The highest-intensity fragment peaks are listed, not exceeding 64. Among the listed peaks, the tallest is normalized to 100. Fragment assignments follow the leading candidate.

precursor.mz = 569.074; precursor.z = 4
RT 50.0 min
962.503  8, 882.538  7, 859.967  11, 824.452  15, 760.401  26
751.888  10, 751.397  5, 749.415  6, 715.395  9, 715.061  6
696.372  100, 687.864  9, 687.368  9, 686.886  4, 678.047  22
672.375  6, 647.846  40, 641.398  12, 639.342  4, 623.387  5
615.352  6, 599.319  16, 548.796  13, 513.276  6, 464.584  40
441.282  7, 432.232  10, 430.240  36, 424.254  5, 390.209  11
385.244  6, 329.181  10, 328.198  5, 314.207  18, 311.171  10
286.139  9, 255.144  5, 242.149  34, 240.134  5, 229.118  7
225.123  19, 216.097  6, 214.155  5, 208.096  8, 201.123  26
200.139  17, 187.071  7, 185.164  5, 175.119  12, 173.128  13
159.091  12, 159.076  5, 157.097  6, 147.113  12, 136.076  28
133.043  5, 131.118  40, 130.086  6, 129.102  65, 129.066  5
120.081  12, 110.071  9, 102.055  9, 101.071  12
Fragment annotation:
175.119  y1 +R
430.240  y4 +ASP
513.276  y10++
548.796  y11++ +A
599.319  y12++ +T
647.846  y13++ +P
432.232  y13+++
696.372  y14++ +P
464.584  y14+++
760.401  y15++ +Q
824.452  y16++ +K
859.967  y17++ +A
678.047  y20+++ +SLL
242.149  b2 +LQ
329.181  b3 +S
882.538  b8
615.352  b18+++
255.144  y2-NH3
687.368  y14-H2O++
687.864  y14-NH3++
751.397  y15-H2O++
751.888  y15-NH3++
225.123  b2-NH3
311.171  b3-H2O
424.254  b4-H2O
214.155  a2
129.066  internal-AG
159.076  internal-AS
173.128  internal-SL-CO
187.071  internal-DA
200.139  internal-AK
201.123  internal-SL
216.097  internal-QS
286.139  internal-VDA
314.207  internal-SLL
328.198  internal-AKQ
385.244  internal-SLLA
441.282  internal-LAKQ
101.071  imm. Q
Peptide: LQSLLAKQPPTAAGRPVDASPR
Est. probability: 99%
Mods: none | Calculated mass: 2272.2652 Da | Cleavages seen: 12 of 21 | From protein: Cytoplasmic dynein 1 light intermediate chain 1 (DYNC1LI1, Q9Y6G9) | Location: 379-400

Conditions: The specimen is from Homo sapiens. The protease used was trypsin. Fragmentation was done with HCD.